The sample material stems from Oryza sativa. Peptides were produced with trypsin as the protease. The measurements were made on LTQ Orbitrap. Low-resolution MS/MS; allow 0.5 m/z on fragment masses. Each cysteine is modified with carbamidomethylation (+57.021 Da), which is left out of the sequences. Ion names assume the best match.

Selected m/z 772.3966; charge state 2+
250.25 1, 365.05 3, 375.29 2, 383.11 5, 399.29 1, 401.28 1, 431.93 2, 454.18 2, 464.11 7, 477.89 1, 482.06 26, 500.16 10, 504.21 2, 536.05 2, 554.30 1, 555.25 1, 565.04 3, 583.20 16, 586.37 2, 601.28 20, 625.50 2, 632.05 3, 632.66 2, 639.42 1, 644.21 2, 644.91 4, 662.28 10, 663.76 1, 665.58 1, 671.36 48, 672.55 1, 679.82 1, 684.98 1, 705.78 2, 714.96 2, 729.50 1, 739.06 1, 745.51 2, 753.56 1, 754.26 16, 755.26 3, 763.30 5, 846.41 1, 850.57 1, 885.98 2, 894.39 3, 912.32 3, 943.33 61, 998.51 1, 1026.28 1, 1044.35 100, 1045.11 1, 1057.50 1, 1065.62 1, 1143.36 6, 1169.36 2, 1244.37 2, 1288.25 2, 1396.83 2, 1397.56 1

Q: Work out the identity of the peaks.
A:
ion	m/z
y_3	375.29
y_5	632.05
y_8	943.33
y_9	1044.35
y_10	1143.36
y_11	1244.37
y_12^2	671.36
y_13^2	714.96
b_5	500.16
b_6	601.28
b_9	912.32
b_11	1169.36
y_12-18^2	662.28
y_13-18^2	705.78
b_4-18	383.11
b_5-18	482.06
b_6-18	583.20
b_9-18	894.39
parent-18^2	763.30

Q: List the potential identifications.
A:
  DSPTVTPTIQEDLK - 99%

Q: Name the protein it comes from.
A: Villin-3 (VLN3, Q67U26), residues 885 to 898.

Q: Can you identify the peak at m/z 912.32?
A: Ion: b_9. m/z: 912.32. Corresponds to the first 9 residues (DSPTVTPTI), charge 1+.

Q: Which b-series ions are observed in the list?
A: b5, b6, b9 and b11.

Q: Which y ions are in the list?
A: y3, y5, y8, y9, y10, y11, y12 and y13.